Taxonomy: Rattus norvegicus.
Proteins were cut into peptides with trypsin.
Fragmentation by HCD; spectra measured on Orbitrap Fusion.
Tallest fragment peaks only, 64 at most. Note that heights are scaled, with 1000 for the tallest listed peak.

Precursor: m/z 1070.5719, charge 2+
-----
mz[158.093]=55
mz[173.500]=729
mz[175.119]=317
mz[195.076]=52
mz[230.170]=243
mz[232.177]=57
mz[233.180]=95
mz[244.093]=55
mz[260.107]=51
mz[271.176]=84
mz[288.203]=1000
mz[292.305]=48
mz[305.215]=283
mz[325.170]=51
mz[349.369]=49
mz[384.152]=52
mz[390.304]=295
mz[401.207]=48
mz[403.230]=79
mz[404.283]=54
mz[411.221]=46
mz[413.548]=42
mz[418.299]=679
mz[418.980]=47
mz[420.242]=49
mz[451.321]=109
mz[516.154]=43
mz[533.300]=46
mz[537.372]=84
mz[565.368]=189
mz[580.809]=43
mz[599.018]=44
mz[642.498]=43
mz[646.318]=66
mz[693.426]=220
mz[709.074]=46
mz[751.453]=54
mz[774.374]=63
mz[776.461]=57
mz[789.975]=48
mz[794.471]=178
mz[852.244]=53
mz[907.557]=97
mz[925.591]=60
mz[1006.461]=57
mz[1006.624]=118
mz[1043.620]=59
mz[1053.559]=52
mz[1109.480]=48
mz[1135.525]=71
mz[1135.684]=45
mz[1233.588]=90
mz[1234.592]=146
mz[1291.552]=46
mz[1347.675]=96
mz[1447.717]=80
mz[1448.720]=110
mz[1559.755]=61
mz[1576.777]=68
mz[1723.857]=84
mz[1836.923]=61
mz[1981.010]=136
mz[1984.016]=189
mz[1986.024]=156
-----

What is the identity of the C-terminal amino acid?
Arginine (R)

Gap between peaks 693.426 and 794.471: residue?
The difference is 101.045, which corresponds to threonine (T), residue mass 101.048.

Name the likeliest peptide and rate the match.
1. [+304.2071]-LFQTIVQMTQNEDLR, 99%

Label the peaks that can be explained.
* 288.203 = y2
* 418.299 = b1
* 175.119 = y1
* 390.304 = a1
* 305.215 = whole tag
* 693.426 = b3
* 565.368 = b2
* 794.471 = b4
* 1006.624 = b6
* 1448.720 = y12 13C
* 907.557 = b5
* 1233.588 = y10
* 537.372 = a2
* 271.176 = y2-NH3
* 1447.717 = y12
* 403.230 = y3
* 646.318 = y5
* 774.374 = y6
* 776.461 = b4-H2O
* 1006.461 = y8
* 244.093 = int. NE
* 158.093 = y1-NH3
* 260.107 = int. QM

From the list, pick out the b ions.
b1, b2, b3, b4, b5 and b6.

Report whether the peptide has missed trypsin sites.
No missed cleavages.

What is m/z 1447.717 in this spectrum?
m/z 1447.717 is identified as y12, representing the last 12 residues (TIVQMTQNEDLR), charge 1+.